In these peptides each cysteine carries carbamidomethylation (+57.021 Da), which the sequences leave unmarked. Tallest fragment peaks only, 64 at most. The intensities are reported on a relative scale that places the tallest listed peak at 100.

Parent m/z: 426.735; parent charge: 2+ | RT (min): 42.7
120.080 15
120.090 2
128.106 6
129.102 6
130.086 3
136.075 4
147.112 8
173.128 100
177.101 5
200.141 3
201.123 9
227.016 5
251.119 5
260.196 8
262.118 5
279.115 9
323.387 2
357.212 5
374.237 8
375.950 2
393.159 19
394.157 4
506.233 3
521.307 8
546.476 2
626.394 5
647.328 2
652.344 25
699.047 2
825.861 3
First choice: SIMFNLK (confidence 0.70); SLMFNLK (confidence 0.25)
Mass alone cannot separate the I and L versions.
Peak annotations (first sequence): y_1 +K (147.112), y_2 +L (260.196), y_3 +N (374.237), y_4 +F (521.307), y_5 +M (652.344), b_2 +SI (201.123), y_1-H2O (129.102), y_1-NH3 (130.086), y_3-NH3 (357.212), a_2 (173.128), int MF-CO (251.119), int FN (262.118), int MF (279.115), int MFN (393.159), immonium F (120.080)

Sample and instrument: Species of origin: Homo sapiens. The sample was digested using trypsin. MS/MS on Orbitrap Exploris 480, fragmentation by HCD.